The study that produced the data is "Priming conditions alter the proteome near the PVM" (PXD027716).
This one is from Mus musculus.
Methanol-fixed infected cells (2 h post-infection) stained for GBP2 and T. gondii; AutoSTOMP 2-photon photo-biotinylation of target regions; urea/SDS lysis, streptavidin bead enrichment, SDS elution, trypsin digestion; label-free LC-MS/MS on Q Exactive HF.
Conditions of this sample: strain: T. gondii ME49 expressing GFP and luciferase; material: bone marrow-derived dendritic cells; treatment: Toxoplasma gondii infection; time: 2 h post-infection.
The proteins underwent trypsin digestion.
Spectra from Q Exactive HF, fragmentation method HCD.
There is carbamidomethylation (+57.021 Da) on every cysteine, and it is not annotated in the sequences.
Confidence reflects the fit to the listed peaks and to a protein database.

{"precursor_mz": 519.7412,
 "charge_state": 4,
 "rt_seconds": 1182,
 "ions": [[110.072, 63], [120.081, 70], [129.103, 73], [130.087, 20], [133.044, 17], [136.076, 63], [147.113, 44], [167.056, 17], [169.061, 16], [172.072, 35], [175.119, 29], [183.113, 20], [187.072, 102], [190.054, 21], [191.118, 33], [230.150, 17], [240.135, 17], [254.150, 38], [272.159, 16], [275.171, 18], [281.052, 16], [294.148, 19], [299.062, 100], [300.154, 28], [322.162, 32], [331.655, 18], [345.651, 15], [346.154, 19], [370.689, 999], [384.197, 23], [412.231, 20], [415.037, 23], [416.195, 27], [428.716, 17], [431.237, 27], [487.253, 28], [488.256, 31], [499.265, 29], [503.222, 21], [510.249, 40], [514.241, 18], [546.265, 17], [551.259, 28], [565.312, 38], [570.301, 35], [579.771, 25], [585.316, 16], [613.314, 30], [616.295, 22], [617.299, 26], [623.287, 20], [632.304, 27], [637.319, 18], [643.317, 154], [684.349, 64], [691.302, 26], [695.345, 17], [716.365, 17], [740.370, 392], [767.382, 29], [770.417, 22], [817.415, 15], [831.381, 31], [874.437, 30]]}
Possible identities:
1. AFTHGVAM[+15.9949]SGGGGVNM[+15.9949]ASHQK (very strong, 99%)
Mods: oxidation on M8 and oxidation on M16
Monoisotopic mass: 2074.9313 Da
Bonds covered: 12 of 20
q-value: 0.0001
Protein: Gamma-adducin (Add3, Q9QYB5)
Protein positions: 343-363
Protein's organism: Mus musculus
Measured neutral mass: 2074.936 Da
Order not shown by the fragments: A1-G5, G11-V14, N15-M16
Fragment matches:
129.103 y1-H2O
120.081 imm F
684.349 b7
110.072 imm H
147.113 y1
570.301 y5
191.118 a2
831.381 b8
613.314 b6
499.265 y4
767.382 y7-CH4SO
551.259 y11++
416.195 b8++
579.771 y12++
412.231 y3
623.287 b14++
130.087 y1-NH3
275.171 y2
514.241 b5
585.316 a6